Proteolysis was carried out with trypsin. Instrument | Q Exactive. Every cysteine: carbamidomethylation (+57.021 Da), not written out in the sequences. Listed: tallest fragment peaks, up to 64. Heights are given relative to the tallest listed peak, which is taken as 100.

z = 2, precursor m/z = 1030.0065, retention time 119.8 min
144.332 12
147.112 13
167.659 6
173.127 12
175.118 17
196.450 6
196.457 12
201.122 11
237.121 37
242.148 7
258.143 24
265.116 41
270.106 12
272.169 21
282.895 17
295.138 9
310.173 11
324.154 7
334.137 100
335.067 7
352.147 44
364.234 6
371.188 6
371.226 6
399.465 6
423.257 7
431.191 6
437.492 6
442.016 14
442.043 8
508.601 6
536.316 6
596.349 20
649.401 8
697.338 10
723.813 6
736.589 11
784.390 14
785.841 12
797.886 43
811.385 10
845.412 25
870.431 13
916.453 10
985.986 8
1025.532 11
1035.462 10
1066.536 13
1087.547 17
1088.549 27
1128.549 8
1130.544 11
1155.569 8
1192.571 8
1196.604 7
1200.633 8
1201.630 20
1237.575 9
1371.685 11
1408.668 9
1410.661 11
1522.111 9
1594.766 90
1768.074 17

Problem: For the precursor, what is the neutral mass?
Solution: 2057.998 Da = 2 × (m/z − 1.00728).

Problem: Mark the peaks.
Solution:
334.137: b3-H2O
1594.766: y13
352.147: b3
797.886: y13++
265.116: b2
237.121: a2
784.390: y6
147.112: y1
173.127: internal SI-CO
310.173: y2
1025.532: y8
201.122: internal SI
697.338: y11-NH3++
324.154: a3
242.148: internal QI
423.257: y3
371.188: internal EQI

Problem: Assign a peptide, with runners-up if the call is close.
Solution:
1) TYSIPSQQEQIMTELYK [very high, 99%]